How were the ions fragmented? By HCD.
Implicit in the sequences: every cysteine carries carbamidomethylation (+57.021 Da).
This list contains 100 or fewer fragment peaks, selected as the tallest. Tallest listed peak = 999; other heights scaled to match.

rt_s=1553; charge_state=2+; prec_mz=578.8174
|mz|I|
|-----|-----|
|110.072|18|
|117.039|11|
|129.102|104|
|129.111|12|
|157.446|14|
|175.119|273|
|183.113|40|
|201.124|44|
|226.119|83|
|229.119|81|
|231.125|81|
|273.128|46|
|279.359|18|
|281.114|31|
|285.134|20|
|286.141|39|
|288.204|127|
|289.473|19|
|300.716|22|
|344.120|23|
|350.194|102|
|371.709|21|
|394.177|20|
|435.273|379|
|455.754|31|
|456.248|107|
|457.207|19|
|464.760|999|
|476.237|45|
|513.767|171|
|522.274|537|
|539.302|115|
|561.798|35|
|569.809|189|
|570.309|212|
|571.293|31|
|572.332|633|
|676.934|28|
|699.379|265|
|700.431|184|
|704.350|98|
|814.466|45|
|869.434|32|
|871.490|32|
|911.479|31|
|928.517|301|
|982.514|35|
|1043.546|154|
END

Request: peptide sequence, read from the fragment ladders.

The neutral mass of the precursor (m/z 578.8174, 2+) is 1155.620 Da.

y ions: C-terminus first, starting mass water plus a proton (19.018):
y1 175.119: +156.101 = R
y2 288.204: +113.085 = L/I
y3 435.273: +147.069 = F
y4 572.332: +137.059 = H
y5 700.431: +128.099 = K
y6 814.466: +114.035 = N
y7 871.490: +57.024 = G
y8 928.517: +57.027 = G
y9 1043.546: +115.029 = D
MH+ minus the last y ion: 113.08 = L/I

Series: b; read from: N-terminus; start: a proton (1.007):
b2 229.119: +228.112 = possibly D + L/I, or E + V, or M + P (order not shown)
b3 286.141: +57.022 = G
b5 457.207: +171.066 = possibly G + N (order not shown)
b 869.434: +412.227 = a stretch that the mass alone does not identify
b 982.514: +113.080 = L/I
What is left from the last b ion to MH+ less water: 156.10 = R

Sequence matched: LDGGNKHFLR (theoretical mass 1155.615 Da). Note that the steps do not separate L from I.

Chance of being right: 99%
Fragment annotation: imm H 110.072 | y1 175.119 | a2 201.124 | b2 229.119 | internal HF 285.134 | b3 286.141 | y2 288.204 | internal DGGN 344.120 | y3 435.273 | y8-NH3++ 456.248 | b5 457.207 | y8++ 464.760 | y9-NH3++ 513.767 | y9++ 522.274 | parent-H2O++ 569.809 | parent-NH3++ 570.309 | y4 572.332 | y5 700.431 | b7-H2O 704.350 | y6 814.466 | b8 869.434 | y7 871.490 | y8 928.517 | b9 982.514 | y9 1043.546